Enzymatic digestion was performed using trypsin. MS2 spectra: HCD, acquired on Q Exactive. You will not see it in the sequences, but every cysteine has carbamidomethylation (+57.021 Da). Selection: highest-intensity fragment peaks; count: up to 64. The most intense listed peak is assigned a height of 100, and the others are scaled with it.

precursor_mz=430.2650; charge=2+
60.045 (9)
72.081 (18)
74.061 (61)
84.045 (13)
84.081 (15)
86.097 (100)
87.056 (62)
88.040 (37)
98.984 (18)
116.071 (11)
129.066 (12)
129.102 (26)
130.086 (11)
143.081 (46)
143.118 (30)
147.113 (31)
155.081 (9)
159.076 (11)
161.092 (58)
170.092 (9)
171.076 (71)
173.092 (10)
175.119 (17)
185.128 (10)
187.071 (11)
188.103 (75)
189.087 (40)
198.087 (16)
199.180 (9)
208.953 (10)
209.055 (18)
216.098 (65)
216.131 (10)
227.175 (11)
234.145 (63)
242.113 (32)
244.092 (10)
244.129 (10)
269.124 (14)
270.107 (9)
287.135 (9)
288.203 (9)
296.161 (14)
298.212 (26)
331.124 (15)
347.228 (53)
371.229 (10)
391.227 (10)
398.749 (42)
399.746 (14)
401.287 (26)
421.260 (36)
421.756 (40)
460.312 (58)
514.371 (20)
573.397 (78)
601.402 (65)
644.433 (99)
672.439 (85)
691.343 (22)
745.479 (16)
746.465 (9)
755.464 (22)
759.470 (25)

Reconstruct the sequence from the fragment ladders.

The neutral mass calculated from the precursor m/z 430.2650 and charge 2+ is 858.515 Da.

y ladder, read from the C-terminal end, beginning with water plus a proton (19.018):
y1 147.113: +128.095 = K
y2 234.145: +87.032 = S
y3 347.228: +113.083 = L/I
y4 460.312: +113.084 = L/I
y5 573.397: +113.085 = L/I
y6 644.433: +71.036 = A
y7 745.479: +101.046 = T
From the last y ion to the intact peptide (MH+): 114.04 = N

b ladder from the N-terminus, baseline proton = 1.007:
b2 216.098: +215.091 = possibly N + T, or Q + S
b3 287.135: +71.037 = A

For the matched peptide, NTALLLSK, the calculated mass is 858.517 Da. The masses do not tell L from I, so that choice is not read from the ladders.

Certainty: very strong, 99%
Peaks accounted for: 60.05 immonium S, 74.06 immonium T, 84.08 immonium K-17, 86.10 immonium L/I, 87.06 a1, 129.10 y1-18, 130.09 y1-17, 147.11 y1, 155.08 int TA-18, 173.09 int TA, 185.13 int AL, 188.10 a2, 198.09 b2-18, 199.18 int LL-28, 216.10 b2, 227.18 int LL, 234.15 y2, 269.12 b3-18, 270.11 b3-17, 287.14 b3, 298.21 int ALL, 347.23 y3, 421.26 parent-18^2, 421.76 parent-17^2, 460.31 y4, 573.40 y5, 644.43 y6, 745.48 y7